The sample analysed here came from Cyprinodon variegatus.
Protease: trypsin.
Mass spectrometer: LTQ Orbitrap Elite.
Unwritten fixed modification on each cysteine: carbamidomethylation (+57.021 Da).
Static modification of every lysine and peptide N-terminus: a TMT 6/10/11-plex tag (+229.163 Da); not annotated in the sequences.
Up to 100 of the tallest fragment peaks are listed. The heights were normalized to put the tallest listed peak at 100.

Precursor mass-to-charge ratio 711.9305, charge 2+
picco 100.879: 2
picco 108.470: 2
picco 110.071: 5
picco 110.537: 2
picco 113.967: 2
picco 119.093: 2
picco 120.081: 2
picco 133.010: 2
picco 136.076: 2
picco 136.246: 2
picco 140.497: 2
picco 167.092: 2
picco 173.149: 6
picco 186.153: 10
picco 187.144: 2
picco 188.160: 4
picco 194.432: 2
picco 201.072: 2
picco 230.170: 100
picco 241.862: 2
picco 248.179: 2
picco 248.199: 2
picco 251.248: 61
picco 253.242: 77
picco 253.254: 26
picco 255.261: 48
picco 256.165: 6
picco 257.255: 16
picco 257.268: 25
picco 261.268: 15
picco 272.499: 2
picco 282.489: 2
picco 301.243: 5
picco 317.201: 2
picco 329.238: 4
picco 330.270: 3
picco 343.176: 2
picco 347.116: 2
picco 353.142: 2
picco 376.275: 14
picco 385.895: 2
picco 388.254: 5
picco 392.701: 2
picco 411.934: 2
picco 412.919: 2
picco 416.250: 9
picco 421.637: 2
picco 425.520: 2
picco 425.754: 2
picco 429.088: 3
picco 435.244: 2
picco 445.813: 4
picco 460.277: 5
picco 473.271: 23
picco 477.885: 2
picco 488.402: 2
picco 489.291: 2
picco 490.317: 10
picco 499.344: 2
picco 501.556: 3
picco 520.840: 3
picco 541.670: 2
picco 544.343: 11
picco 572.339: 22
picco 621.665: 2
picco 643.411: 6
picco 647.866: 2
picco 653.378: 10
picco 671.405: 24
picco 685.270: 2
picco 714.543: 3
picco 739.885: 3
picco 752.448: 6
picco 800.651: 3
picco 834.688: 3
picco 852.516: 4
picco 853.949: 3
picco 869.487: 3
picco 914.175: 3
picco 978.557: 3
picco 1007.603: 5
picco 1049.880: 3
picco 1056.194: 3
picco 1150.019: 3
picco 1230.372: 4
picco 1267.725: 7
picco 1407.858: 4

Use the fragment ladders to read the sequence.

Precursor (2+) at m/z 711.9305: neutral mass 1421.846 Da.

For the y series, read from the C-terminus and start from water plus a proton (19.018):
y1 376.275: +357.257 = K(+229.16)
y2 490.317: +114.042 = N
y3 653.378: +163.061 = Y
y4 752.448: +99.070 = V
y 1007.603: +255.155 = tentatively R + V, order unknown
Last y -> MH+ (whole peptide): 415.25 = W with the terminal +229.16

b-ion ladder, read starting at the N-terminus, from a single proton (1.007):
b1 416.250: +415.243 = W with the terminal +229.16
b2 473.271: +57.021 = G
b3 572.339: +99.068 = V
b4 671.405: +99.066 = V

The matched peptide reads WGVVVYNK and has a calculated mass of 1421.844 Da.

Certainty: 99%
Peak labels: {"376.275": "y1", "490.317": "y2", "653.378": "y3", "752.448": "y4", "1007.603": "y7", "416.250": "b1", "473.271": "b2", "572.339": "b3", "671.405": "b4", "388.254": "a1", "544.343": "a3", "643.411": "a4", "256.165": "internal GVV", "136.076": "Y immonium", "230.170": "tag ion"}